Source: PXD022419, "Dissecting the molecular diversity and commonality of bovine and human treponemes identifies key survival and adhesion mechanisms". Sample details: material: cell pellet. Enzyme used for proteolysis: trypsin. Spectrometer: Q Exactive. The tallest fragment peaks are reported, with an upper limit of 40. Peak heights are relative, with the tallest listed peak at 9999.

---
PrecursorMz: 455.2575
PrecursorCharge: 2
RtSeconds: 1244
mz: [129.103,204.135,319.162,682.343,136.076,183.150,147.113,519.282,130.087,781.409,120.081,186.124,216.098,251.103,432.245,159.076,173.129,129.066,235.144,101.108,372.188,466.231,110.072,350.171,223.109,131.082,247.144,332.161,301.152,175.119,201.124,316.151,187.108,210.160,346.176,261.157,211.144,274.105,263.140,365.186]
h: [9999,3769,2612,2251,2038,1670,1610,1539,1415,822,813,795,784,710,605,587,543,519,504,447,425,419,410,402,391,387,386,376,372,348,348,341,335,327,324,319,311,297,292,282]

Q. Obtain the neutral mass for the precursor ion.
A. 908.500 Da. Working: subtract the proton mass 1.00728 from the m/z, then multiply by 2.

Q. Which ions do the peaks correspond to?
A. 147.113 y1, 204.135 y2, 319.162 y3, 432.245 y4, 519.282 y5, 682.343 y6, 781.409 y7, 129.103 y1-H2O, 130.087 y1-NH3, 186.124 y2-H2O, 187.108 y2-NH3, 301.152 y3-H2O, 210.160 b2-H2O, 211.144 b2-NH3, 101.108 a1, 173.129 int. SI-CO, 201.124 int. SI, 223.109 int. YS-CO, 235.144 int. VY-CO, 251.103 int. YS, 263.140 int. VY, 316.151 int. SID, 332.161 int. VYS-H2O, 350.171 int. VYS, 136.076 immonium Y

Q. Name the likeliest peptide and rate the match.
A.
#1 KVYSIDGK (confident)

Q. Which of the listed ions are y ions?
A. y1, y2, y3, y4, y5, y6 and y7.

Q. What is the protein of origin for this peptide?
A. Large ribosomal subunit protein uL4 (rplD, A0AA87NSG3, Treponema medium), residues 4 to 11.